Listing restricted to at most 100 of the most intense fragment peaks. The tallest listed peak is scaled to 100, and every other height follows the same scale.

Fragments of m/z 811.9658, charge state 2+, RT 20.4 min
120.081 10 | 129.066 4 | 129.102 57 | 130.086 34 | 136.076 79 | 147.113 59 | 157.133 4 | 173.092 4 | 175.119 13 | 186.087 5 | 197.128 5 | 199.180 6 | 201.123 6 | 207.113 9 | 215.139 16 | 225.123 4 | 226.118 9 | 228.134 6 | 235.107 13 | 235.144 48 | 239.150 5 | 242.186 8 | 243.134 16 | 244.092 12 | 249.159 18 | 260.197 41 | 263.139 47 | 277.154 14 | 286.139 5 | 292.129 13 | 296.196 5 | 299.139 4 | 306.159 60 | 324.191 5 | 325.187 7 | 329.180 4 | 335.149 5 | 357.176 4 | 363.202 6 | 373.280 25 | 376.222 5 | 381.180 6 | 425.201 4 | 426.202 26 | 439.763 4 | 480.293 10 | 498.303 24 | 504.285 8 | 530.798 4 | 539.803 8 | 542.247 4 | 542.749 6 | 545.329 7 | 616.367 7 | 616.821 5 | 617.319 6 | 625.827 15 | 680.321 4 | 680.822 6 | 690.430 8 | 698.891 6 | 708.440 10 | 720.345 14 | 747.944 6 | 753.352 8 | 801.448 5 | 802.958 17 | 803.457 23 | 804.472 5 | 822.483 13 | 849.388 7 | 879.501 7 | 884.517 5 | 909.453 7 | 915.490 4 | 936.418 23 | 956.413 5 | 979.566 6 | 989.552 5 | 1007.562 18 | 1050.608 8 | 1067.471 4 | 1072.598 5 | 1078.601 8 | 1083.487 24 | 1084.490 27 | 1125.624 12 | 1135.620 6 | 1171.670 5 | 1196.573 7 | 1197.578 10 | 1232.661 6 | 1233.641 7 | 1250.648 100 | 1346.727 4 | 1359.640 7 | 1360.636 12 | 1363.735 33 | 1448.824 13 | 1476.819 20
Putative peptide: ELVRPINGQAGDLLK [near certain]
Mods: none | Error: +1.2 ppm | Matched intensity: 53% | Bond coverage: 11 of 14 | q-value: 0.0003 | Precursor neutral mass: 1621.917 Da | Order taken from the database: E1-L2, V3-R4, P5-I6
Peak labels:
y1 +K 147.113
y2 +L 260.197
y3 +L 373.280
y5 +GD 545.329
y6 +A 616.367
y8 +GQ 801.448
y9 +N 915.490
y11 +PI 1125.624
b2 +EL 243.134
b4 +VR 498.303
b6 +PI 708.440
b7 +N 822.483
b8 +G 879.501
b9 +Q 1007.562
b9²⁺ 504.285
b10 +A 1078.601
b10²⁺ 539.803
b11 +G 1135.620
b12 +D 1250.648
b12²⁺ 625.827
b13 +L 1363.735
b14 +L 1476.819
y1-H2O 129.102
y1-NH3 130.086
y2-H2O 242.186
b2-H2O 225.123
b3-H2O 324.191
b4-H2O 480.293
b6-H2O 690.430
b7-H2O 804.472
b9-H2O 989.552
b10-H2O²⁺ 530.798
b12-H2O²⁺ 616.821
b12-NH3²⁺ 617.319
a2 215.139
a9 979.566
a10 1050.608
a14 1448.824
precursor-H2O²⁺ 802.958
precursor-NH3²⁺ 803.457
internal AG 129.066
internal GQ 186.087
internal IN 228.134
internal AGD 244.092
internal GDL 286.139
internal PIN 325.187
internal AGDL 357.176

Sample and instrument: The proteins underwent trypsin digestion. How were the spectra acquired? On Q Exactive, using HCD.